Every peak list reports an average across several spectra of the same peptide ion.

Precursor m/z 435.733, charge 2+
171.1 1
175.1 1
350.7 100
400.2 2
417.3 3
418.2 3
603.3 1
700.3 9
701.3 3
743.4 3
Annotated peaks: y1 +R at 175.1 | y3 +NQ at 417.3 | y4 +W at 603.3 | y5 +P at 700.3 | y5^2 at 350.7 | b2 +GL at 171.1 | y3-NH3 at 400.2 | y5 iso1 at 701.3
Best candidate: GLPWNQR, 99%
Formula: C39H59N13O10
Calculated mass: 869.4508 Da
Backbone bonds with an ion: 4 of 6
From protein: Respiratory supercomplex factor 2 homolog C1565.01 (rcf2, Q9P3B2)
Protein positions: 93-99
Species: Schizosaccharomyces pombe

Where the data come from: Organism of origin: Schizosaccharomyces pombe. Method used for fragmentation: CID. Low-resolution MS/MS; allow 0.5 m/z on fragment masses.